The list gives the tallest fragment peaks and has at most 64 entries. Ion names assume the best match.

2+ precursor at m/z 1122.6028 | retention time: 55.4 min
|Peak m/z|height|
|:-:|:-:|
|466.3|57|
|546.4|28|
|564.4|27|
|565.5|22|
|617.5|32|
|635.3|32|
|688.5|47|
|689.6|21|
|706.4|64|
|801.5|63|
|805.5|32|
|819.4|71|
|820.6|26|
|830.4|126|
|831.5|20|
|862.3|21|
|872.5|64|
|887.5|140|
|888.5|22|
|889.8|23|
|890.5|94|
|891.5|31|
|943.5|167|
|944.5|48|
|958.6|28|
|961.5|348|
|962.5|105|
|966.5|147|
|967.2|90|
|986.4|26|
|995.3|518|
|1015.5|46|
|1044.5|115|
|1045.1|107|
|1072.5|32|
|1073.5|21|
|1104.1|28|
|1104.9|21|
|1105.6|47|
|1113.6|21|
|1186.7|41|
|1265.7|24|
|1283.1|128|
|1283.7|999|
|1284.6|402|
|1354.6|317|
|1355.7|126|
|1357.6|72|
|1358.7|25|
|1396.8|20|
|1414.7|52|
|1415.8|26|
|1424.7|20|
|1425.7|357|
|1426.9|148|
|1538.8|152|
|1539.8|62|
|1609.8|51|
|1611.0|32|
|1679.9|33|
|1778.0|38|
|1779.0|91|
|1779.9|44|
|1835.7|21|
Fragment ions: 466.3 is y6 | 830.4 is y10 | 887.5 is y11 +G | 958.6 is y12 +A | 1015.5 is y13 +G | 1072.5 is y14 +G | 1186.7 is y16 +GG | 1283.7 is y17 +P | 1354.6 is y18 +A | 1425.7 is y19 +A | 1538.8 is y20 +I | 1609.8 is y21 +A | 805.5 is y21++ | 1778.0 is y23 +PA | 966.5 is y25++ +PG | 995.3 is y26++ +G | 1044.5 is y27++ +V | 564.4 is b7 | 635.3 is b8 +A | 706.4 is b9 +A | 819.4 is b10 +I | 890.5 is b11 +A | 961.5 is b12 +A | 1357.6 is b18 | 1414.7 is b19 +G | 1679.9 is b22 +PPA | 1779.0 is b23 +V | 1265.7 is y17-H2O | 688.5 is b9-H2O | 801.5 is b10-H2O | 872.5 is b11-H2O | 943.5 is b12-H2O | 1396.8 is b19-H2O | 1113.6 is p-H2O++ | 689.6 is b9-H2O isotope | 831.5 is y10 isotope | 888.5 is y11 isotope | 891.5 is b11 isotope | 962.5 is b12 isotope | 1073.5 is y14 isotope | 1284.6 is y17 isotope | 1355.7 is y18 isotope | 1358.7 is b18 isotope | 1415.8 is b19 isotope | 1426.9 is y19 isotope | 1539.8 is y20 isotope | 1611.0 is y21 isotope | 1779.9 is b23 isotope
Rank 1: GVVGPGPAAIAAPGGGGAGPPAVGGGGGR(+6), 99%
Mods: a heavy SILAC label on R29 | Chemical formula: C90[13C]6H156N32O30 | Theoretical neutral mass: 2243.1866 Da | Precursor mass error: +2.0 ppm | Explained intensity: 89% | Backbone bonds with an ion: 18 of 28 | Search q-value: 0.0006 | From protein: Oxysterol-binding protein 1 (Osbp, Q3B7Z2) | Species: Mus musculus | Precursor neutral mass: 2243.191 Da | Residues whose order the peaks leave open: G1-V2, P5-G6, P20-A22, G24-R29

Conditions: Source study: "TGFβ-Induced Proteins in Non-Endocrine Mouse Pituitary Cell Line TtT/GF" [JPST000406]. organism=Mus musculus. The sample: strain: TtT/GF; material: cultured cells; silac mix: vehicle (light) and TGFβ (heavy); fraction: fraction 23. Digestion of the proteins employed trypsin. The peptides were measured on LTQ Orbitrap. The fragment scans are low resolution (about ±0.5 m/z).